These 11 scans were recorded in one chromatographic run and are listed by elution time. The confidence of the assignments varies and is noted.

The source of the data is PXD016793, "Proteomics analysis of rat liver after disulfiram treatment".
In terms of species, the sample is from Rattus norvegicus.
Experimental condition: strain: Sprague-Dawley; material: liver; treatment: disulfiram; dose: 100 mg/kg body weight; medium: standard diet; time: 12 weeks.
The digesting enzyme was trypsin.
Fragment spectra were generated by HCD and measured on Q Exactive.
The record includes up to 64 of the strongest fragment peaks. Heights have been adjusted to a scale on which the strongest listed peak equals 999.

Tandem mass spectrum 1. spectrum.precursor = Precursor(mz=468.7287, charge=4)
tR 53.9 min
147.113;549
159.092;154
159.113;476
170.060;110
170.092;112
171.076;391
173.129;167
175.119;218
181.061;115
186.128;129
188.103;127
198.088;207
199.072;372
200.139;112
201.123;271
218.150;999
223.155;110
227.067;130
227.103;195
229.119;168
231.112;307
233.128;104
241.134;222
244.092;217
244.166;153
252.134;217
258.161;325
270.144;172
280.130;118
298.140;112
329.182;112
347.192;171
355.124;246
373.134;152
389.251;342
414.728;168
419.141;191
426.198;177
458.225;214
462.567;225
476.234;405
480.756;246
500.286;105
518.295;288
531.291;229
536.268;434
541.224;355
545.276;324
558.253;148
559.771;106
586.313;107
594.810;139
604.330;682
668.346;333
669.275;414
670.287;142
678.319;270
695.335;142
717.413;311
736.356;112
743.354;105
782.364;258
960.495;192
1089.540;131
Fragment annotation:
175.12 y1 +R
531.29 y4 +EVQ
668.35 y5 +H
Match: KHMPYTDAM(ox)IHEVQR (doubtful); or KHM(ox)PYTDAMIHEVQR (doubtful)
Likely co-fragmented peptide: QSVEDQIKEEAK (3+), giving y1 147.11, y2 218.15, y3 347.19, y4 476.23, y5 604.33, y6 717.41, y8 960.50, y9 1089.54

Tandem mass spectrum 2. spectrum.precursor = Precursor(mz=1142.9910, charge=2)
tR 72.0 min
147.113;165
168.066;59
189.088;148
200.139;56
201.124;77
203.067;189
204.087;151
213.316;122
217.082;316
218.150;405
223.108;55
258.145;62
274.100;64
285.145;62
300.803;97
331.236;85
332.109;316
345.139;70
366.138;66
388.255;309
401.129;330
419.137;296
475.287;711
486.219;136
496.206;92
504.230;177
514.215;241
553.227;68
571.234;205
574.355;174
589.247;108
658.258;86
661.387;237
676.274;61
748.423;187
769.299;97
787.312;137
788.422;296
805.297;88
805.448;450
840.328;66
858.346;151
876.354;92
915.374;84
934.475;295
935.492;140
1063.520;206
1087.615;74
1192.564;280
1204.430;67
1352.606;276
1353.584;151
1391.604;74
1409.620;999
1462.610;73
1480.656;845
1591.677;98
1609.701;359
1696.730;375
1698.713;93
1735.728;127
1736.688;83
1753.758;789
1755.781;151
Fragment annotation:
147.11 y1 +K
218.15 y2 +A
331.24 y3 +L
388.26 y4 +G
475.29 y5 +S
574.36 y6 +V
661.39 y7 +S
748.42 y8 +S
805.45 y9 +G
934.48 y10 +E
1063.52 y11 +E
1192.56 y12 +E
1352.61 y13 +C(cam)
1409.62 y14 +G
1480.66 y15 +A
1609.70 y16 +E
1696.73 y17 +S
1753.76 y18 +G
217.08 b2 +SE
332.11 b3 +D
419.14 b4 +S
589.25 b6 +LG
676.27 b7 +S
876.35 b9 +EA
200.14 y2-18
201.12 y2-17
788.42 y9-17
1391.60 y14-18
1591.68 y16-18
1735.73 y18-18
401.13 b4-18
514.22 b5-18
571.23 b6-18
787.31 b8-18
858.35 b9-18
915.37 b10-18
1204.43 b12-18
189.09 a2
203.07 internal DS
258.15 internal SLG
345.14 internal GSEA
Match: SEDSLGSEAGC(cam)EEEGSSVSGLAK (confident)
Elemental formula: C89H145N25O43S | Matched intensity: 83% | Order taken from the database: S1-E2

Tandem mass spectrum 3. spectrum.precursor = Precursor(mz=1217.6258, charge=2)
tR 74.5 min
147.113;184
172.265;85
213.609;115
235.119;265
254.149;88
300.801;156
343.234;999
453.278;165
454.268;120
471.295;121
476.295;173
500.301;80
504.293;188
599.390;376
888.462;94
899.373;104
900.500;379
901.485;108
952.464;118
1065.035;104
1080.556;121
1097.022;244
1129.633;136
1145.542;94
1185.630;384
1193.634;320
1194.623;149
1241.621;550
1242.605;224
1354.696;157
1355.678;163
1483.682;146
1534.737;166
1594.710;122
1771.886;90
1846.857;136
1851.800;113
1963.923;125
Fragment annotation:
147.11 y1 +K
343.23 y3 +PV
471.30 y4 +Q
599.39 y5 +K
900.50 y7 +WD
1241.62 y10 +PED
1354.70 y11 +L
1097.02 y18^2+
476.30 b4
1080.56 b9
1193.63 b10 +L
1534.74 b13 +PED
1963.92 b16 +WDK
454.27 y4-17
1065.04 y18-64^2+
1129.63 b10-64
1185.63 precursor-64^2+
235.12 internal PH
Match: IKPHLM(ox)SQELPEDWDKQPVK (fairly confident)
Elemental formula: C109H172N28O33S | Matched intensity: 66% | Order taken from the database: I1-K2, P3-H4, L5-E9, P11-D13, W14-D15, P18-V19

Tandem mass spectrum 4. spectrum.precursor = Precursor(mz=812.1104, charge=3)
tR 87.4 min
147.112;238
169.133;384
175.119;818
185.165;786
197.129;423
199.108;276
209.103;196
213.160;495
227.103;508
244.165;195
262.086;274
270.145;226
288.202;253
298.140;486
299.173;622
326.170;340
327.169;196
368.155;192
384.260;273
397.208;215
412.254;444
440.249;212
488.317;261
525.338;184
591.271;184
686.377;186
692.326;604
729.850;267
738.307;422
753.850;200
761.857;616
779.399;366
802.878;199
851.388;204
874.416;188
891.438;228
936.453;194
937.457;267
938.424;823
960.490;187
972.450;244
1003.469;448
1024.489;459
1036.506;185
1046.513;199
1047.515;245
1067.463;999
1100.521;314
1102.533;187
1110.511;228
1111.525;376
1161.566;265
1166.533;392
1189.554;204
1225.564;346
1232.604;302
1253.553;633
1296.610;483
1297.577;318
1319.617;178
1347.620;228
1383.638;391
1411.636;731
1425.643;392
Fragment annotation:
175.12 y1 +R
288.20 y2 +I
972.45 y8
1100.52 y9 +Q
891.44 y15^2+
299.17 b3 +IAN
412.25 b4 +L
525.34 b5 +L
384.26 y3-17
Match: IANLLKPDKEIVQDGDHM(ox)IIR (fairly confident)
Elemental formula: C106H180N30O33S | Matched intensity: 15% | Order taken from the database: I1-N3, P7-V12, D14-I19
Likely co-fragmented peptide: VPEANSSWM(ox)DTVIR (2+), giving b2 197.13, b3 326.17, b4 397.21, y4 488.32, y7 936.45

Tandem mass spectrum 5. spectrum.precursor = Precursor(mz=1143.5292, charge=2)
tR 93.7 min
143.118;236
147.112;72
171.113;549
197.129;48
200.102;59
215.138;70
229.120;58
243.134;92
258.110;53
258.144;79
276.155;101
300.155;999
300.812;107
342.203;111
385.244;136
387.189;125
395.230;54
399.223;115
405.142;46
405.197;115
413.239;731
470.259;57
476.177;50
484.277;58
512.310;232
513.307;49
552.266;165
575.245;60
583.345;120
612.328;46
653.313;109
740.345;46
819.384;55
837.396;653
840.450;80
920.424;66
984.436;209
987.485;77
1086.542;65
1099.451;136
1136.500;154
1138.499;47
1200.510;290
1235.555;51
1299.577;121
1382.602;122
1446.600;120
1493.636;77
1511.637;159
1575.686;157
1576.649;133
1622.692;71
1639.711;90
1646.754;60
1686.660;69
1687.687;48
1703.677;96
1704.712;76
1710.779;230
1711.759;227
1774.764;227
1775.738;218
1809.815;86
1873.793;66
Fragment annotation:
147.11 y1 +K
276.16 y2 +E
405.20 y3 +E
552.27 y4 +F
653.31 y5 +T
740.35 y6 +S
837.40 y7 +P
984.44 y8 +M(ox)
1099.45 y9 +D
1200.51 y10 +T
1299.58 y11 +V
1446.60 y12 +M(ox)
1774.76 y15 +AQE
1873.79 y16 +V
171.11 b2 +AV
300.16 b3 +E
413.24 b4 +I
512.31 b5 +V
583.35 b6 +A
840.45 b8 +QE
987.49 b9 +M(ox)
1086.54 b10 +V
258.14 y2-18
387.19 y3-18
819.38 y7-18
1639.71 y14-64
1809.82 y16-64
395.23 b4-18
143.12 a2
385.24 a4
200.10 internal AQ
215.14 internal EI-28
229.12 internal VE
243.13 internal EI
258.11 internal QE
342.20 internal VEI
405.14 internal QEM(ox)
476.18 internal AQEM(ox)
Match: AVEIVAQEM(ox)VTDM(ox)PSTFEEK (confident)
Elemental formula: C97H156N22O37S2 | Matched intensity: 72% | Order taken from the database: A1-V2, Q7-E8

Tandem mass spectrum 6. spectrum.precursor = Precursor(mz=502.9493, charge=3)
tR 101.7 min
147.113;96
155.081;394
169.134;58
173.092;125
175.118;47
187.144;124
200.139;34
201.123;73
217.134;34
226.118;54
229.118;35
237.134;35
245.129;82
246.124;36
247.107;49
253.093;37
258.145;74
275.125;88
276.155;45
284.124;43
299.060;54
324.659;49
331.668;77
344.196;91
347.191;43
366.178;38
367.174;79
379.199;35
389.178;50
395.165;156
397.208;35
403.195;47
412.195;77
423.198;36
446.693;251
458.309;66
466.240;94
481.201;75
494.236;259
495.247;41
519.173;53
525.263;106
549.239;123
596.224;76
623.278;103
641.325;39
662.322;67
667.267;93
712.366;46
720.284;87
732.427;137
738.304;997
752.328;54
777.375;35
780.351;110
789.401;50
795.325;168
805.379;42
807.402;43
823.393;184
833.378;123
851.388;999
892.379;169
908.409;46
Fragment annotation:
147.11 y1 +K
187.14 y3^2+ +IL
732.43 y6 +LDM
226.12 b2 +QP
525.26 b5 +EAV
662.32 b6 +H
331.67 b6^2+
379.20 b7-18^2+
Match: QPEAVHLLDMILK (fairly confident)
Elemental formula: C68H115N17O19S | Matched intensity: 10% | Order taken from the database: Q1-P2, E3-V5, L8-M10

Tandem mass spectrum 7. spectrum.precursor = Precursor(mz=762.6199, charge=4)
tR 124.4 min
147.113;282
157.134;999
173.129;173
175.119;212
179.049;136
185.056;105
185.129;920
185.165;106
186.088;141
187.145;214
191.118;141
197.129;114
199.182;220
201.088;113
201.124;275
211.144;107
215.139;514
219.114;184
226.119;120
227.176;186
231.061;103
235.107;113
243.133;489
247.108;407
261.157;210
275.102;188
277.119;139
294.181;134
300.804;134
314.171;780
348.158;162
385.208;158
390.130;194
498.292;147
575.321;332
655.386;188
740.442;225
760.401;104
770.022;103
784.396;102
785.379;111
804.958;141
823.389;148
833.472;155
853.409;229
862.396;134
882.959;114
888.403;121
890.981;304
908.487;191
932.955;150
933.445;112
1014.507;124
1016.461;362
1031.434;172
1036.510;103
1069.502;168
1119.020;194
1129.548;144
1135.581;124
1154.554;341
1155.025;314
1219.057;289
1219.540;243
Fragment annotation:
147.11 y1 +K
294.18 y2 +F
261.16 y4^2+ +NL
1036.51 y8
932.96 y15^2+
1119.02 y19^2+
1154.55 y20^2+ +A
770.02 y20^3+
1219.06 y21^2+ +E
185.13 b2 +AL
314.17 b3 +E
498.29 b5 +LA
784.40 b15^2+
933.45 b18-17^2+
157.13 a2
385.21 internal AIEA
Match: ALELAIEAGAEDVREAEDEEEEKNLFK (fairly confident)
Elemental formula: C130H207N33O51 | Matched intensity: 35% | Order taken from the database: A1-L2, L4-A5, G9-D12, V13-E15, A16-E19, E20-K23, N24-L25

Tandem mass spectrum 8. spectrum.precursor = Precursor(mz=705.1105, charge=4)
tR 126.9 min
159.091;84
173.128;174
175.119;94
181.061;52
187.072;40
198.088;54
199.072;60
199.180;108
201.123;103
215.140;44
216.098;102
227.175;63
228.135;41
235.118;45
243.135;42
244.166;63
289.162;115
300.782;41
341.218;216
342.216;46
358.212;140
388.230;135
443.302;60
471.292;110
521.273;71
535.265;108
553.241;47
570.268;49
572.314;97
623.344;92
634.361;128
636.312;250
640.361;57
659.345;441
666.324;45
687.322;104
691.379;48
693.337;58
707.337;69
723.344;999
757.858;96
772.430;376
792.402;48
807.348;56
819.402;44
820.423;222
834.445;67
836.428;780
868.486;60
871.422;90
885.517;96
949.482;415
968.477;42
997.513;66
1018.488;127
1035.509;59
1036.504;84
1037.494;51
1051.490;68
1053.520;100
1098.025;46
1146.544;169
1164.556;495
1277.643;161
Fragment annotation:
175.12 y1 +R
693.34 y10^2+
757.86 y11^2+ +E
871.42 y13^2+ +NI
1098.03 y17^2+
201.12 b2 +SL
623.34 b6
834.45 b8 +PN
173.13 a2
159.09 W immonium
Match: SLITHAPNLENIELYWNSYNNRR (fairly confident)
Elemental formula: C125H189N37O38 | Matched intensity: 11% | Order taken from the database: S1-L2, I3-A6, P7-N8, L9-E10, N11-I12, L14-R22

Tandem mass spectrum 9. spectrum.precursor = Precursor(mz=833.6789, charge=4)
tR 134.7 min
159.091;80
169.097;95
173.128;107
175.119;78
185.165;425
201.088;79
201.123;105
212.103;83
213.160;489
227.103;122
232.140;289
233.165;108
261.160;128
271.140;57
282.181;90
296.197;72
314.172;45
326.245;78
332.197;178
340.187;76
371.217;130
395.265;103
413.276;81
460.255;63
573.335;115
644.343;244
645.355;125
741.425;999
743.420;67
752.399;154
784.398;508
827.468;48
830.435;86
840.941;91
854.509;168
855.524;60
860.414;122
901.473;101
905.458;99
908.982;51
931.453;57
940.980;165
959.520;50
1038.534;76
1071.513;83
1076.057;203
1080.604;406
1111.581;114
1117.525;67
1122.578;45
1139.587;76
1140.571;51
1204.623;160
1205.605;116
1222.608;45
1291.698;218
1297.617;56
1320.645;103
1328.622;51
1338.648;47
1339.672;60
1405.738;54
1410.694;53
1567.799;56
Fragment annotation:
175.12 y1 +R
644.34 y5
830.44 y7 +SV
901.47 y8 +A
1038.53 y9 +H
1139.59 y10 +T
1567.80 y14
784.40 y14^2+
840.94 y15^2+ +L
905.46 y16^2+ +E
940.98 y17^2+ +A
261.16 b2 +LF
332.20 b3 +A
645.36 b6 +LAE
959.52 b10
1122.58 b11 +Y
1338.65 b13 +ES
752.40 y14-64^2+
908.98 y17-64^2+
827.47 b8-18
1320.65 b13-18
233.17 a2
282.18 internal LPA
314.17 internal LAE
340.19 internal ELP
395.27 internal LPAI
Match: LFALAESLGGYESLAELPAIM(ox)THASVPEKDR (confident)
Elemental formula: C148H235N37O48S | Matched intensity: 34% | Order taken from the database: L1-F2, L4-E6, S7-G10, E12-S13, P18-M21, S25-V26, P27-D30

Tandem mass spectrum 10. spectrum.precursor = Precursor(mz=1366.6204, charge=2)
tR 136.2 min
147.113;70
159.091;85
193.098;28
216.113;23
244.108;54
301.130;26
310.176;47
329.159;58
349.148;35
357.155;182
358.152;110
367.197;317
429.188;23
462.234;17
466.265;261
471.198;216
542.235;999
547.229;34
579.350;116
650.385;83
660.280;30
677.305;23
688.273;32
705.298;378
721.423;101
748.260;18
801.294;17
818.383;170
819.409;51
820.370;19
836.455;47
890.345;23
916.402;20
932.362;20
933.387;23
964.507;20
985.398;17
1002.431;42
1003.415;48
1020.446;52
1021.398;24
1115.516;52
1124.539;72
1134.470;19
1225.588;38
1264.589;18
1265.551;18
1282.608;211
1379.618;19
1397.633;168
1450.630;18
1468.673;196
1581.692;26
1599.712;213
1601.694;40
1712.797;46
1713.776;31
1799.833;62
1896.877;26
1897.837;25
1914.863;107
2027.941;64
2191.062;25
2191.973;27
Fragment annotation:
147.11 y1 +K
310.18 y2 +Y
367.20 y3 +G
466.27 y4 +V
579.35 y5 +I
650.39 y6 +A
721.42 y7 +A
836.46 y8 +D
964.51 y9 +Q
1124.54 y10 +C(cam)
1225.59 y11 +T
1282.61 y12 +G
1397.63 y13 +D
1468.67 y14 +A
1599.71 y15 +M
1712.80 y16 +L
1799.83 y17 +S
1914.86 y18 +D
2027.94 y19 +I
357.16 b3 +(ac)-AGW
471.20 b4 +N
542.24 b5 +A
705.30 b6 +Y
818.38 b7 +I
1020.45 b9 +DS
1450.63 b13
1379.62 y13-18
1581.69 y15-18
1897.84 y18-17
688.27 b6-17
1002.43 b9-18
1003.42 b9-17
1115.52 b10-18
329.16 a3
677.31 a6
216.11 internal GW-28
244.11 internal GW
301.13 internal WN
349.15 internal NAY
358.15 internal GWN
429.19 internal GWNA
462.23 internal NAYI
159.09 W immonium
Match: (ac)-AGWNAYIDSLMADGTC(cam)QDAAIVGYK (confident)
Elemental formula: C119H178N30O40S2 | Matched intensity: 90% | Order taken from the database: A1-W3

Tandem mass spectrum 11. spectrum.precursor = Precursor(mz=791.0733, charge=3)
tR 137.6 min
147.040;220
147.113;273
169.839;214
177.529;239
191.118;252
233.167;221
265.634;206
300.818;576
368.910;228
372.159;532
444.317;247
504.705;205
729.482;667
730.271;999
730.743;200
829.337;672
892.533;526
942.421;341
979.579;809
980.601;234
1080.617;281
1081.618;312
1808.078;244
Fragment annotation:
147.11 y1 +K
444.32 y4 +ILA
729.48 y7 +ATI
892.53 y8 +Y
979.58 y9 +S
1080.62 y10 +T
372.16 b3 +(pyro)-QLM(ox)
730.27 b6 +DNE
829.34 b7 +V
942.42 b8 +L
1081.62 y10 isotope
Match: (pyro)-QLM(ox)DNEVLMAFTSYATIILAK (confident)
Elemental formula: C107H171N23O33S2 | Matched intensity: 65% | Order taken from the database: Q1-M3, D4-E6, M9-F11, A15-I17, I18-A20